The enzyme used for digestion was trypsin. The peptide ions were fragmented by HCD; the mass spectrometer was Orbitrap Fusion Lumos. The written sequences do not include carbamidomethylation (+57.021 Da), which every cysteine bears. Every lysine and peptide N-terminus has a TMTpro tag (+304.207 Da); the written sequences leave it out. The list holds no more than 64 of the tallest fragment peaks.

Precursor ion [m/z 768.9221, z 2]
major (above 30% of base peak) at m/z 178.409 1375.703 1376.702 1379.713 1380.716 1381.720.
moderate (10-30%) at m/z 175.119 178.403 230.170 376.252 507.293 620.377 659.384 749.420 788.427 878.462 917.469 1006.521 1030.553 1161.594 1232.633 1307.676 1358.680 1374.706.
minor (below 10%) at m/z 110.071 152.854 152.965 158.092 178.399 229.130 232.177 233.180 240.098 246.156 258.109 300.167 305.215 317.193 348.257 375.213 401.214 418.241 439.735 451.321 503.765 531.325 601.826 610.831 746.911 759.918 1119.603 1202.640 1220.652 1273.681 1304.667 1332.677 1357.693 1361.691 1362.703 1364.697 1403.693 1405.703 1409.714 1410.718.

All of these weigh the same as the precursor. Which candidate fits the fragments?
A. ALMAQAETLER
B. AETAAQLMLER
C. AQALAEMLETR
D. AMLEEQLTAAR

D, i.e. AMLEEQLTAAR. The b and y ion matches total 6 for A, 4 for B, 4 for C and 18 for D.

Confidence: 0.99
Explained peaks:
y1-NH3	158.092
y1	175.119
y2-NH3	229.130
y2	246.156
y3-NH3	300.167
cleaved tag	305.215
y3	317.193
a1	348.257
b1	376.252
y4-NH3	401.214
y4	418.241
b2	507.293
y5	531.325
b3	620.377
y6	659.384
b4	749.420
precursor-H2O^2+	759.918
y7	788.427
b5	878.462
y8	917.469
b6	1006.521
y9	1030.553
b7	1119.603
y10	1161.594
b8-H2O	1202.640
b8	1220.652
b9-H2O	1273.681